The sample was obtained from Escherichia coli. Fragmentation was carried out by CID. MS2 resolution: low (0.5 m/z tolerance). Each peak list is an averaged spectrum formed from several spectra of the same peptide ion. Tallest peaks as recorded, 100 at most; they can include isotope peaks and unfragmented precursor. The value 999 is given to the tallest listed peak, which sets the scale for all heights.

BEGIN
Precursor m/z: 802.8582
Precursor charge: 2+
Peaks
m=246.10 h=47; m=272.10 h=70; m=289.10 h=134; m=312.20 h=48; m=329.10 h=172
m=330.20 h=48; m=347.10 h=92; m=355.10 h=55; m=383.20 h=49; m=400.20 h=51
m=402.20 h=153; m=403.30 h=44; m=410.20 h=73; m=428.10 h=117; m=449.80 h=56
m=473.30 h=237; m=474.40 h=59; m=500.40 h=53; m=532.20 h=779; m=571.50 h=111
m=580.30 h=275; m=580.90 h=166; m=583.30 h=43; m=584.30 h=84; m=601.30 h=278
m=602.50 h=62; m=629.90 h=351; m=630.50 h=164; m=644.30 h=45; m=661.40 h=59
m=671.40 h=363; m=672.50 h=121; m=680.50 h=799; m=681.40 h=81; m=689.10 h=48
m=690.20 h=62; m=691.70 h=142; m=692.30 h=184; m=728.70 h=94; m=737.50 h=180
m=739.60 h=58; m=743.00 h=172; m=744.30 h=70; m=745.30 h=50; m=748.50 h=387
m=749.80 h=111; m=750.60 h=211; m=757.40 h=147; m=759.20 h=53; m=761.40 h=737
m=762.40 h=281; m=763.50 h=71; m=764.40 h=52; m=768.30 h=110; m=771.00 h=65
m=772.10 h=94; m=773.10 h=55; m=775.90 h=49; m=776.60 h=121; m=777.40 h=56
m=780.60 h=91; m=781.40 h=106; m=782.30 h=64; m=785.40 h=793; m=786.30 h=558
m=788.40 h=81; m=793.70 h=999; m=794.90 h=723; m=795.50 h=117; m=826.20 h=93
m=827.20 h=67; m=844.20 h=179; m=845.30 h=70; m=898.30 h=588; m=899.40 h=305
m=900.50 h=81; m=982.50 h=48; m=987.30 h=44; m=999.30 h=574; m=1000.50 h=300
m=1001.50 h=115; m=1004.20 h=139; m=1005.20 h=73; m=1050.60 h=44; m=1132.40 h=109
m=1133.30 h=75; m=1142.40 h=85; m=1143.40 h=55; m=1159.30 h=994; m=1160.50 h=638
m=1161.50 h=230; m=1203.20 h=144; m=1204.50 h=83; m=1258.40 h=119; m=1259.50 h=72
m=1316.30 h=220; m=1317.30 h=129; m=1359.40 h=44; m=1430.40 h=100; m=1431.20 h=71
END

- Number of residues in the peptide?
  Residue count: 13.

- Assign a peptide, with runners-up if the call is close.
  MNTVC(+57.02)THC(+57.02)QAINR - 0.99

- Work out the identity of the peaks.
  793.70 parent-H2O++
1159.30 y_9
680.50 y_11++
761.40 y_6
1160.50 y_9 isotope
898.30 y_7
999.30 y_8
629.90 y_10++
899.40 y_7 isotope
762.40 y_6 isotope
601.30 y_5
580.30 y_9++
473.30 y_4
1316.30 b_11
737.50 y_12++
844.20 b_7
329.10 b_3-H2O
402.20 y_3
1203.20 b_10
1004.20 b_8
289.10 y_2
1317.30 b_11 isotope
1258.40 y_10
428.10 b_4-H2O
1132.40 b_9
1430.40 b_12
826.20 b_7-H2O
347.10 b_3
1142.40 y_9-NH3
584.30 y_5-NH3
1133.30 b_9 isotope
1005.20 b_8 isotope
1259.50 y_10 isotope
272.10 y_2-NH3
845.30 b_7 isotope
744.30 y_6-NH3
690.20 b_6-NH3
474.40 y_4 isotope
449.80 y_7++
1143.40 y_9-NH3 isotope
689.10 b_6-H2O
246.10 b_2
1359.40 y_11
403.30 y_3 isotope
987.30 b_8-NH3
583.30 y_5-H2O

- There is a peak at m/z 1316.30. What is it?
  Assignment for m/z 1316.30: b_11, i.e. the first 11 residues (MNTVCTHCQAI), charge 1+.

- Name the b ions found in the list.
  b2, b3, b7, b8, b9, b10, b11 and b12.

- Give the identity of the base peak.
  At m/z 793.70: parent-H2O++, corresponding to the whole peptide after loss of water.

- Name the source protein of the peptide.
  Thioredoxin 2 (trxC, P0AGG4), residues 1 to 13.